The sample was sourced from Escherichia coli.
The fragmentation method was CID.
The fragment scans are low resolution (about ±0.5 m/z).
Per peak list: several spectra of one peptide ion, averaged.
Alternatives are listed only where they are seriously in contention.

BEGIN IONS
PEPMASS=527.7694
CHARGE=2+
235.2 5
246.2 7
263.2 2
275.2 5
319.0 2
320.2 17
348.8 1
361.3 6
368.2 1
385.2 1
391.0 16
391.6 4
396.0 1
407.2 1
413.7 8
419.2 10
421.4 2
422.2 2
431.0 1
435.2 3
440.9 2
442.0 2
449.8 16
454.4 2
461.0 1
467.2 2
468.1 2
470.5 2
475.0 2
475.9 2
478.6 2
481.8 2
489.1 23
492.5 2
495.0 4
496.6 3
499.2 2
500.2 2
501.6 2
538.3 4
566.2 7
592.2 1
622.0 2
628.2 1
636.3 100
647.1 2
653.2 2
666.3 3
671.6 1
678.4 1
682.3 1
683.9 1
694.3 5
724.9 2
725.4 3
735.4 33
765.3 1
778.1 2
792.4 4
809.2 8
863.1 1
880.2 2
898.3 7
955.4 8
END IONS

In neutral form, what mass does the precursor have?
The m/z less the proton mass (1.00728), all multiplied by 2, is 1053.524 Da.

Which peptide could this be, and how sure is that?
VGYVFQDAR
Conf.: near certain, 99%

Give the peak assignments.
246.2: y2; 361.3: y3; 489.1: y4; 636.3: y5; 735.4: y6; 898.3: y7; 449.8: y7^2; 955.4: y8; 320.2: b3; 419.2: b4; 566.2: b5; 694.3: b6; 809.2: b7; 792.4: b7-NH3; 538.3: a5; 666.3: a6

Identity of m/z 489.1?
m/z: 489.1 | Ion: y4 | Description: the last 4 residues (QDAR), charge 1+

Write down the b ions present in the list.
b3, b4, b5, b6 and b7.

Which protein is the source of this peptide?
Molybdenum import ATP-binding protein ModC (modC, P09833), residues 78 to 86.

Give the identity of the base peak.
m/z 636.3 = y5; the last 5 residues (FQDAR), charge 1+.